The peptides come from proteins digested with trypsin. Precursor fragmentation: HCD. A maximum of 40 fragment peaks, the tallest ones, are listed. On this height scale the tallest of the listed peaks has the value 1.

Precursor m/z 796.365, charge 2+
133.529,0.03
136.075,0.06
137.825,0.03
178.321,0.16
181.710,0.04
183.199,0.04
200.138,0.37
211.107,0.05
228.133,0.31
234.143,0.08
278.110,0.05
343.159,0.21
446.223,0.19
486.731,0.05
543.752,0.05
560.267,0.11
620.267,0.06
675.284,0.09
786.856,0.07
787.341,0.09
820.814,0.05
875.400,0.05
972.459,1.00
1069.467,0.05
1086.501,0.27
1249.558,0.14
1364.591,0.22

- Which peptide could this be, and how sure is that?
  NLDYNPSLDNPDSK
Estimated confidence: 99%
Not ruled out: n/a

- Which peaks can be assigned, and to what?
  [(234.143, "y2"), (446.223, "y4"), (560.267, "y5"), (675.284, "y6"), (875.400, "y8"), (972.459, "y9"), (486.731, "y9 2+"), (1086.501, "y10"), (543.752, "y10 2+"), (1249.558, "y11"), (1364.591, "y12"), (228.133, "b2"), (343.159, "b3"), (620.267, "b5"), (1069.467, "y10-NH3"), (211.107, "b2-NH3"), (200.138, "a2"), (278.110, "int. YN"), (136.075, "imm Y")]